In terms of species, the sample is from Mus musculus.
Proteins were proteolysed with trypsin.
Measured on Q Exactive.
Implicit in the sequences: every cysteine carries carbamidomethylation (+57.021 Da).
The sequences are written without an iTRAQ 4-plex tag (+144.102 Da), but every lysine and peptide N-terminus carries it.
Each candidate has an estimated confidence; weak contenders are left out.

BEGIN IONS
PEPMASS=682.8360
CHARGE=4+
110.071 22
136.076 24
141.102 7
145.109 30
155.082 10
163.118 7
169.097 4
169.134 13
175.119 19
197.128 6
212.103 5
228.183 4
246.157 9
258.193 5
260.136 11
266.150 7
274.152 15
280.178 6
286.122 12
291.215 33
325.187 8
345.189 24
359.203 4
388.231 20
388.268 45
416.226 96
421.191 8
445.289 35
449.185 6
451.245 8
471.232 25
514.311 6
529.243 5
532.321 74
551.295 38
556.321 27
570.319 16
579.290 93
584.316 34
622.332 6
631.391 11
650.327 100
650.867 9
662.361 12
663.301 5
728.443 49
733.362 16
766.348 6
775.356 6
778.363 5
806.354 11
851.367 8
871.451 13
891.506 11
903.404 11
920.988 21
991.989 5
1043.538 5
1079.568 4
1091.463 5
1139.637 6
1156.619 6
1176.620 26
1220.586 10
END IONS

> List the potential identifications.
* EAAYAPPASGNQNHPGMYPVSGPK 0.99

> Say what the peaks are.
  291.215 y(1)
  388.268 y(2)
  445.289 y(3)
  532.321 y(4)
  631.391 y(5)
  728.443 y(6)
  891.506 y(7)
  1079.568 y(9)
  1176.620 y(10)
  274.152 b(1)
  345.189 b(2)
  416.226 b(3)
  579.290 b(4)
  650.327 b(5)
  514.311 y(4)-H2O
  246.157 a(1)
  388.231 a(3)
  551.295 a(4)
  622.332 a(5)
  141.102 int AP-CO
  155.082 int PG
  169.097 int AP
  169.134 int PV-CO
  197.128 int PV
  266.150 int APP
  286.122 int PGM
  449.185 int PGMY
  110.071 H immonium
  136.076 Y immonium
  145.109 cleaved tag